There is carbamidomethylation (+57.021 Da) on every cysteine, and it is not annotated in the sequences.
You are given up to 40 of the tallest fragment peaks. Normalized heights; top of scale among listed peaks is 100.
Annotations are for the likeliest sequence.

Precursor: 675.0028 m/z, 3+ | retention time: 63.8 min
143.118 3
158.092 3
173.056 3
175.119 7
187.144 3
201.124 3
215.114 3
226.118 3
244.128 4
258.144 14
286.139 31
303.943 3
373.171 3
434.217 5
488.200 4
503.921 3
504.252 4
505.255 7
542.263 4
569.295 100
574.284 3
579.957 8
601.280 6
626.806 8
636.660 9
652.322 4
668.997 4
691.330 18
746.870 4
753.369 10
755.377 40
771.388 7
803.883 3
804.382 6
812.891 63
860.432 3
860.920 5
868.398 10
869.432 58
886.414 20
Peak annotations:
175.12	y1+
434.22	y4+
505.26	y5+
652.32	y6+
753.37	y7+
868.40	y8+
569.30	y10++
626.81	y11++
691.33	y12++
755.38	y13++
812.89	y14++
869.43	y15++
579.96	y15+++
636.66	y17+++
173.06	b2+
286.14	b3+
771.39	b7+
886.41	b8+
158.09	y1-NH3+
215.11	y2-NH3+
746.87	y13-NH3++
803.88	y14-H2O++
804.38	y14-NH3++
860.43	y15-H2O++
860.92	y15-NH3++
258.14	a3+
669.00	precursor-H2O+++
244.13	internal-DK
373.17	internal-DKE
488.20	internal-DKED
Proposed peptide: DGIIDKEDLRDTFAAMGR [0.99]
Modified residues: none
Formula: C85H139N25O30S
Calculated mass: 2021.9840 Da
Error: +1.3 ppm
Bond coverage: 14 of 17
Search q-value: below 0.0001
Residues whose order the peaks leave open: L9-R10, A15-G17

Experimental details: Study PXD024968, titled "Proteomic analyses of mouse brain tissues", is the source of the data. Species of origin: Mus musculus. The protease used was trypsin. Tandem mass spectra were obtained on Q Exactive HF by means of HCD fragmentation.